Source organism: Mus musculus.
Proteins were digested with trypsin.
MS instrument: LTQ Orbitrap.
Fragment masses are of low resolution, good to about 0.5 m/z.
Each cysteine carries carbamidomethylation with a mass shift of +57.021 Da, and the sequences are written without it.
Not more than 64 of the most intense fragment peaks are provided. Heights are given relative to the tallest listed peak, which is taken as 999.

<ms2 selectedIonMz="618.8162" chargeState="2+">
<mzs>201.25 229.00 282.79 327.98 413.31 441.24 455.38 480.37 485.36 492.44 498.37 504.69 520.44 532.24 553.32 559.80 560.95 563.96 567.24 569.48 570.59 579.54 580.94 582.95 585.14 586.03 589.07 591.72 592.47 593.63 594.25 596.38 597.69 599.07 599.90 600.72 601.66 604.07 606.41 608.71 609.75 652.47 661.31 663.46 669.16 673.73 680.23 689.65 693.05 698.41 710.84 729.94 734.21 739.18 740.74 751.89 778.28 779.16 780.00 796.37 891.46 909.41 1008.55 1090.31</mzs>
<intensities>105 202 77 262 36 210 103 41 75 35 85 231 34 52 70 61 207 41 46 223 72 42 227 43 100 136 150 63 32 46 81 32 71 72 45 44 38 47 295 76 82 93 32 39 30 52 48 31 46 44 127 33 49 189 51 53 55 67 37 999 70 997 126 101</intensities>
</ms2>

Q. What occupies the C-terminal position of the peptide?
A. The residue is lysine (K).

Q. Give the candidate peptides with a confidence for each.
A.
1. DLVLGSS(ph)PQLK (prob. 98%)

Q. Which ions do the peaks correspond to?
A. a2 at 201.25 | b2 at 229.00 | b3 at 327.98 | a4 at 413.31 | b4 at 441.24 | y8^2 at 455.38 | b5-18 at 480.37 | y4 at 485.36 | b5 at 498.37 | y9^2 at 504.69 | b6-18 at 567.24 | b6 at 585.14 | parent-18^2 at 609.75 | y5 at 652.47 | y7-98 at 698.41 | b7-18 at 734.21 | y6 at 739.18 | y7-18 at 778.28 | y7 at 796.37 | y8-18 at 891.46 | y8 at 909.41 | y9 at 1008.55 | b10 at 1090.31

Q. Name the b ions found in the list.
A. b2, b3, b4, b5, b6 and b10.